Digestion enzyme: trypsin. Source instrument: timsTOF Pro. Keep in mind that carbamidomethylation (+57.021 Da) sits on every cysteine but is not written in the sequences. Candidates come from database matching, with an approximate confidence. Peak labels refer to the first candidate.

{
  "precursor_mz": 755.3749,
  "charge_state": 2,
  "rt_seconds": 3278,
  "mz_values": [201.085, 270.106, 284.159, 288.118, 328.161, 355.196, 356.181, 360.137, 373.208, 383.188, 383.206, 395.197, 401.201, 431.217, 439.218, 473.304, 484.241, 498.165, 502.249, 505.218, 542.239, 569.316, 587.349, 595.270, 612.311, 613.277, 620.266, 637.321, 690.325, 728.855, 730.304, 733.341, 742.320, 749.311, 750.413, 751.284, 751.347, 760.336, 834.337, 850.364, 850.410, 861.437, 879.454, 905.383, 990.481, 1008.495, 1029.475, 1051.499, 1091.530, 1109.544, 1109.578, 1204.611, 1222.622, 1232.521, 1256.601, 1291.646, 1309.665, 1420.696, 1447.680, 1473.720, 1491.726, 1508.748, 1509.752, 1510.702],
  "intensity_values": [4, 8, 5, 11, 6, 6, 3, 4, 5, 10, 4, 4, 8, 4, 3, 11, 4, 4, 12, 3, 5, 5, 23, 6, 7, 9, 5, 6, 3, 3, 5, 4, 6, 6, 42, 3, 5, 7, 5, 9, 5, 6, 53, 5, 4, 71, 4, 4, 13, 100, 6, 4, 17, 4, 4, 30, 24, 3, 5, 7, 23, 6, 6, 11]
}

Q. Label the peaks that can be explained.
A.
  473.304 y4
  587.349 y5 +N
  750.413 y6 +Y
  879.454 y7 +E
  1008.495 y8 +E
  1109.544 y9 +T
  1222.622 y10 +L
  1309.665 y11 +S
  201.085 b2 +AE
  288.118 b3 +S
  401.201 b4 +L
  502.249 b5 +T
  760.336 b7 +EE
  861.437 y7-H2O
  990.481 y8-H2O
  1091.530 y9-H2O
  1204.611 y10-H2O
  1291.646 y11-H2O
  1420.696 y12-H2O
  270.106 b3-H2O
  383.188 b4-H2O
  484.241 b5-H2O
  613.277 b6-H2O
  742.320 b7-H2O
  905.383 b8-H2O
  373.208 a4
  328.161 int. NNV
  360.137 int. TEE

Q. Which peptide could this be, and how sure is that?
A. AESLTEEYNNVLK, probability 99%

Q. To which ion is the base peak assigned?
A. m/z 1109.544 corresponds to y9, i.e. the last 9 residues (TEEYNNVLK), charge 1+.

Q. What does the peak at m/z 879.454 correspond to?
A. m/z 879.454 represents y7, namely the last 7 residues (EYNNVLK), charge 1+.

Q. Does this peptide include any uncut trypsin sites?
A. No, none.